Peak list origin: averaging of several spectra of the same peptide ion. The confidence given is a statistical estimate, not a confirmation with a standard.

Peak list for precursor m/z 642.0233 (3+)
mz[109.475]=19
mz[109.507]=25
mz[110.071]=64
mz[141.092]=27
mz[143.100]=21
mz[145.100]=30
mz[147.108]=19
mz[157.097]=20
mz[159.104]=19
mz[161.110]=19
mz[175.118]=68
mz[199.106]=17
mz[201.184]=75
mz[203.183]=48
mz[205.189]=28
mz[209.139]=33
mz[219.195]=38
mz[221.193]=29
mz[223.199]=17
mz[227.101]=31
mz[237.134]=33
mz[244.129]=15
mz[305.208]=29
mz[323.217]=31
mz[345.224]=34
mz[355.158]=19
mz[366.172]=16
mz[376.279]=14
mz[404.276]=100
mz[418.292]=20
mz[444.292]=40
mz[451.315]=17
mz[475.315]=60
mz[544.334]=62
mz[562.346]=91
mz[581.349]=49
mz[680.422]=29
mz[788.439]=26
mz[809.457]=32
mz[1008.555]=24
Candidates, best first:
  [iTRAQ8plex]-VASPQ[Deamidated]QAQEVHVAVR	fairly confident, 90%
  [iTRAQ8plex]-VASPQQ[Deamidated]AQEVHVAVR	doubtful, 10%
Positional isomers that this scan does not fully resolve.
Modified residues: an iTRAQ 8-plex tag on the N-terminus and deamidation on Q5; Elemental formula: C76[13C]7H138N25[15N]O26; Calculated mass: 1923.0481 Da; Matched intensity: 63%; Protein match: Triosephosphate isomerase, chloroplastic (TIM, Q9SKP6); Location: 235-249
Fragment matches under the best match:
- b1, 404.276
- b3, 562.346
- y1, 175.118
- imm H, 110.071
- b3-H2O, 544.334
- b2, 475.315
- y5, 581.349
- y4, 444.292
- y3, 345.224
- int VH, 237.134
- int VH-CO, 209.139
- y7, 809.457
- int PQ[Deamidated], 227.101
- y6, 680.422
- intact tag, 305.208
- b5, 788.439
- y9, 1008.555
- int PQ[Deamidated]Q, 355.158
- int PQ[Deamidated]-CO, 199.106
- int EVH, 366.172
- a1, 376.279

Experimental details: The sample was taken from Arabidopsis thaliana. The fragments were produced by HCD.